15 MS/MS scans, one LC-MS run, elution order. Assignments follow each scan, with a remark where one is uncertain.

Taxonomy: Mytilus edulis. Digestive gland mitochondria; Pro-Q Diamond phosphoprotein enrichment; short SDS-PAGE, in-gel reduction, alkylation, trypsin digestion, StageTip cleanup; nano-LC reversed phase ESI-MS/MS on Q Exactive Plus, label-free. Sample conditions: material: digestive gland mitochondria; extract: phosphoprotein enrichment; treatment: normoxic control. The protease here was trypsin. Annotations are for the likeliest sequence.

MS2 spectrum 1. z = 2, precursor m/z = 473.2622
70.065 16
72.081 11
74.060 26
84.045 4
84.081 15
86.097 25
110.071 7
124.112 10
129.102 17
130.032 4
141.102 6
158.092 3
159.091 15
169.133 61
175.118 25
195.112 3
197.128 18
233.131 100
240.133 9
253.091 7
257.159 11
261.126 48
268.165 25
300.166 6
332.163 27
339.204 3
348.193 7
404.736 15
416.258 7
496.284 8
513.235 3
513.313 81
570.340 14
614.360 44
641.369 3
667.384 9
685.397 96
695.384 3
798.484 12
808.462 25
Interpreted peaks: 175.118 (y1 +R); 685.397 (y6); 798.484 (y7 +L); 261.126 (b2 +M[Oxidation]L); 158.092 (y1-NH3); 667.384 (y6-H2O); 197.128 (b2-CH4SO); 233.131 (a2); 70.065 (Imm-P); 72.081 (Imm-V); 86.097 (Imm-L/I)
Best match: M[Oxidation]LNVLPSR
ID confidence: unlikely, 25%

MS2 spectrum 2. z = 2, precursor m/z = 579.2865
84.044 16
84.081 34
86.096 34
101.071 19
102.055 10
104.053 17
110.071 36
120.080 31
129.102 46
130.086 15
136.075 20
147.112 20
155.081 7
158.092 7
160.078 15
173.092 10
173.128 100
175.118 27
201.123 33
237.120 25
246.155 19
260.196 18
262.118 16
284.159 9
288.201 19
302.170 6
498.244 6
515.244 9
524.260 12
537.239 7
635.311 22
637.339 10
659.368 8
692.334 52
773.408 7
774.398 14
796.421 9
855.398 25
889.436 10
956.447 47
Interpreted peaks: 175.118 (y1 +R); 246.155 (y2 +A); 635.311 (y5 +PYE); 692.334 (y6 +G); 855.398 (y7 +Y); 956.447 (y8 +T); 201.123 (b2 +TV); 302.170 (b3 +T); 158.092 (y1-NH3); 284.159 (b3-H2O); 173.128 (a2); 155.081 (int(GP)); 84.044 (Imm-E-H2O); 102.055 (Imm-E); 136.075 (Imm-Y)
Best match: TVTYGPYEAR at M+1
ID confidence: probable, 90%
Matched intensity: 47%; Order not fixed by the main ion series: T1-V2, P6-E8

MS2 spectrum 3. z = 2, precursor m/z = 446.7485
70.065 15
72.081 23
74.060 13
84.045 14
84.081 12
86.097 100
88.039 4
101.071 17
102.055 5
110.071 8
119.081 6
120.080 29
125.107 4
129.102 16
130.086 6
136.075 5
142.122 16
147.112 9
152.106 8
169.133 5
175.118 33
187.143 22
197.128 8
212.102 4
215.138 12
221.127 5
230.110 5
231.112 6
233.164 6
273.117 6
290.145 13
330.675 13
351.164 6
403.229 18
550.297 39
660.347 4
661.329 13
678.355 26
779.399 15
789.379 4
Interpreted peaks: 175.118 (y1 +R); 290.145 (y2 +D); 403.229 (y3 +I); 550.297 (y4 +F); 678.355 (y5 +Q); 779.399 (y6 +T); 215.138 (b2 +LT); 273.117 (y2-NH3); 660.347 (y5-H2O); 661.329 (y5-NH3); 330.675 (y5-H2O++); 197.128 (b2-H2O); 187.143 (a2); 74.060 (Imm-T); 84.045 (Imm-Q-NH3); 86.097 (Imm-L/I); 88.039 (Imm-D); 101.071 (Imm-Q); 120.080 (Imm-F)
Best match: LTQFIDR
ID confidence: confident, 98%
Matched intensity: 70%; Order not fixed by the main ion series: none

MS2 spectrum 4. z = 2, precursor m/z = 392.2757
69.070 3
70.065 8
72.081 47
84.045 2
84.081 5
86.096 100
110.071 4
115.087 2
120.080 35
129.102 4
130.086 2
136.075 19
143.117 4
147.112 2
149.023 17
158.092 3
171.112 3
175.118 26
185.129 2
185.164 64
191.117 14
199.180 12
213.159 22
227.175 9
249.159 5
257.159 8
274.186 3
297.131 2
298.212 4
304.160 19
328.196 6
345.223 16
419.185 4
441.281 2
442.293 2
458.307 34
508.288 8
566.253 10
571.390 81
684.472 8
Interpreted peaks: 175.118 (y1 +R); 274.186 (y2 +V); 345.223 (y3 +A); 458.307 (y4 +L); 571.390 (y5 +I); 684.472 (y6 +I); 213.159 (b2 +VI); 158.092 (y1-NH3); 257.159 (y2-NH3); 328.196 (y3-NH3); 441.281 (y4-NH3); 185.164 (a2); 143.117 (int(AV-CO)); 171.112 (int(AV)); 185.129 (int(LA)); 199.180 (int(II-CO)); 227.175 (int(II)); 298.212 (int(ILA)); 72.081 (Imm-V); 86.096 (Imm-L/I)
Best match: VIILAVR
ID confidence: probable, 95%
Matched intensity: 73%; Order not fixed by the main ion series: none

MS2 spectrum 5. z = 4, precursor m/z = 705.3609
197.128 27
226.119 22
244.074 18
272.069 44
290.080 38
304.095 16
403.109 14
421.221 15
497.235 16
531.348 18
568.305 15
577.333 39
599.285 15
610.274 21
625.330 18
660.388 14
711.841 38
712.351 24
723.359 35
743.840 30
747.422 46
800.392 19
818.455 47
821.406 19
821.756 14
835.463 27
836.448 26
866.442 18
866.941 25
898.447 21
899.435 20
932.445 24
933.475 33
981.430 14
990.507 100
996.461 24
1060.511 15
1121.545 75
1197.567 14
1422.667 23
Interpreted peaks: no assignments
Best match: no reliable match
A peptide near this m/z would explain some peaks: QAHLC[Carbamidomethyl]ILANNC[Carbamidomethyl]DEPAYVK (3+), giving 577.333 (y5); 610.274 (b5); 723.359 (b6); 821.406 (y7); 836.448 (b7); 981.430 (y8)

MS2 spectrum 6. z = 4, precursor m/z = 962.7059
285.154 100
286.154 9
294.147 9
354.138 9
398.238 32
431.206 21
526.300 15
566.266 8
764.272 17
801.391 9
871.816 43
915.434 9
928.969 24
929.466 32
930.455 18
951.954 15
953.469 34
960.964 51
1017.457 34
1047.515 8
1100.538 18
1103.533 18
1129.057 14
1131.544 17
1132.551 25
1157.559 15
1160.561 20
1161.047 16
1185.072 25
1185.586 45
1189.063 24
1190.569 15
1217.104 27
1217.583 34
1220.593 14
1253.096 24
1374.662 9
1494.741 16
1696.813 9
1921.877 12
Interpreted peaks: no assignments
Best match: no peptide assigned

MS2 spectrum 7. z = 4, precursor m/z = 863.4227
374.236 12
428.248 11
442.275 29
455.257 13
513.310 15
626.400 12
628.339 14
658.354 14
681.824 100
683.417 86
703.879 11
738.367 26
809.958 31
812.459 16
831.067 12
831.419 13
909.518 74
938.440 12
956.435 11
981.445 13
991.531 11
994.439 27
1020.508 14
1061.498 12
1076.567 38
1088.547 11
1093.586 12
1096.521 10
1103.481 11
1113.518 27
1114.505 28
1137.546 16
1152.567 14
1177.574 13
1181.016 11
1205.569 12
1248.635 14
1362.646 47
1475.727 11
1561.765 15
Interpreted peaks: no assignments
Best match: not identified

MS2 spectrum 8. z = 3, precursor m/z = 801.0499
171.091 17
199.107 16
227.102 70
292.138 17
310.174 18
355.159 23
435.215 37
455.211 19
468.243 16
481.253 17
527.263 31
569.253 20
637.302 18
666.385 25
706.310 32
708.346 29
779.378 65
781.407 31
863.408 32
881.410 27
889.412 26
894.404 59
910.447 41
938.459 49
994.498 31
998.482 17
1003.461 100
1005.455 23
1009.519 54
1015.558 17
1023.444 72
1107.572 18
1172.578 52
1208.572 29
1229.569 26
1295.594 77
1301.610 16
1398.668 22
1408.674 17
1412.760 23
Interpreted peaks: no assignments
Best match: unidentified

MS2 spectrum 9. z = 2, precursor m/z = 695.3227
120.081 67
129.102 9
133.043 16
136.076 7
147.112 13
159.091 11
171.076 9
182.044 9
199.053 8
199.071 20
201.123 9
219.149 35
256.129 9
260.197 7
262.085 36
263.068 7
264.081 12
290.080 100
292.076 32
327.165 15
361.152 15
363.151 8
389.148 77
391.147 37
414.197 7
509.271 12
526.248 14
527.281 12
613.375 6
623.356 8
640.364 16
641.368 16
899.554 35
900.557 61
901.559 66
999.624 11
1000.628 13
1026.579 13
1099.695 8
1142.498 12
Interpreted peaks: no assignments
Best match: unassigned

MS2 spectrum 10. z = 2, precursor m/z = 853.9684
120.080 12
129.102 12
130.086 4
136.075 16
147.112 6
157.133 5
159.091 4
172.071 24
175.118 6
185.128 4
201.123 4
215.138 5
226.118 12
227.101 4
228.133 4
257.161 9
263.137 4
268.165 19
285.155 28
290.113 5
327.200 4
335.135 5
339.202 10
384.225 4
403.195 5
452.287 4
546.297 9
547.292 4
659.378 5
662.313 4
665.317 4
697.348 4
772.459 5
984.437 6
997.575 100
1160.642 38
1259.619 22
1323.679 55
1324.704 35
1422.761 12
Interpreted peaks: 175.118 (y1 +R); 263.137 (b2 +VY); 547.292 (b5 +GNI); 1160.642 (b11); 136.075 (Imm-Y)
Best match: VYGNITRGLSVRESR
ID confidence: possible, 60%

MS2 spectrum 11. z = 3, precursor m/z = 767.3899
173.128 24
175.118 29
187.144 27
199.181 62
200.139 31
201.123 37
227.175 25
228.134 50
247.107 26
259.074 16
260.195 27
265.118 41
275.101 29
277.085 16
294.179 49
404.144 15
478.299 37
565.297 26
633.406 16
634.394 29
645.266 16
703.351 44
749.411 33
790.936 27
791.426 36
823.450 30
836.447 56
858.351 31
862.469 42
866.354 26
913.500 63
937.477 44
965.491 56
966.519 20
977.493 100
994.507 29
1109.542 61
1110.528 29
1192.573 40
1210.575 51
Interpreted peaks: no assignments
Best match: no peptide assigned

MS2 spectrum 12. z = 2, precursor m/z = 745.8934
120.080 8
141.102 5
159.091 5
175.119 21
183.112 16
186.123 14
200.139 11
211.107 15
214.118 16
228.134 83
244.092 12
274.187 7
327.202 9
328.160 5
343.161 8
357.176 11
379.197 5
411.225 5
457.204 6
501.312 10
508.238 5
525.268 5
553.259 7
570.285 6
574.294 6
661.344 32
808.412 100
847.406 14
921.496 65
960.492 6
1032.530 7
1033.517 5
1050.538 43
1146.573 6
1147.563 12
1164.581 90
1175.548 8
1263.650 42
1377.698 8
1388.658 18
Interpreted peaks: no assignments
Best match: unidentified

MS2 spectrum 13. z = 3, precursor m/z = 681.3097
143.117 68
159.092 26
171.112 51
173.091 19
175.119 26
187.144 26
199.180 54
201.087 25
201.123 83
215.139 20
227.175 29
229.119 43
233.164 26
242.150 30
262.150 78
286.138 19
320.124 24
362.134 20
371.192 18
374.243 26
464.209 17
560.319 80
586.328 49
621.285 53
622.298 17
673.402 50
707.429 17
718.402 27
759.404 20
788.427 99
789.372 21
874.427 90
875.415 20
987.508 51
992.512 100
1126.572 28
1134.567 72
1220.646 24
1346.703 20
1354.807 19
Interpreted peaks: no assignments
Best match: no peptide assigned

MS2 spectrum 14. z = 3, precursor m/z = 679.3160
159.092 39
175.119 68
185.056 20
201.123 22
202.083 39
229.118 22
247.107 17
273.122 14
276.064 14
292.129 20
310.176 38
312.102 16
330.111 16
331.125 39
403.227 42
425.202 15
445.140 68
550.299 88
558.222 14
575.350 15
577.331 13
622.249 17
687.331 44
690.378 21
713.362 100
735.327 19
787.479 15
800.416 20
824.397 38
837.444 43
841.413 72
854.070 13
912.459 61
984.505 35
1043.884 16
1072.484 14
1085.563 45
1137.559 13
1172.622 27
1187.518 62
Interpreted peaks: no assignments
Best match: none found
A peptide near this m/z would explain some peaks: SNEYQLIDC[Carbamidomethyl]AQYFLDR (3+), giving 175.119 (y1); 202.083 (b2); 331.125 (b3); 403.227 (y3); 550.299 (y4); 622.249 (b5); 713.362 (y5); 735.327 (b6); 912.459 (y7); 1072.484 (y8); 1187.518 (y9)

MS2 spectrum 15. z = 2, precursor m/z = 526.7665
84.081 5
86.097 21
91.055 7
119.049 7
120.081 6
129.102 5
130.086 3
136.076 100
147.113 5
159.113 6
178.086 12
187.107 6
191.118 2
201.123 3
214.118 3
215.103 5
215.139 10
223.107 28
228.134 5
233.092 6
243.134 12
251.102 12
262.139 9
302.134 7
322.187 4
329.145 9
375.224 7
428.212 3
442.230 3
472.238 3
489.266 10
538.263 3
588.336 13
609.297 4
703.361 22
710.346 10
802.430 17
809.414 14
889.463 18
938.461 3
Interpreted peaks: 147.113 (y1 +K); 262.139 (y2 +D); 215.103 (b2 +VD); 428.212 (b4 +VN); 129.102 (y1-H2O); 130.086 (y1-NH3); 187.107 (a2); 329.145 (int(DVN)); 84.081 (Imm-K-NH3); 136.076 (Imm-Y)
Best match: VDVNTVYDK
ID confidence: likely, 65%
Could also be: SLAEYLNDK, unlikely, 10%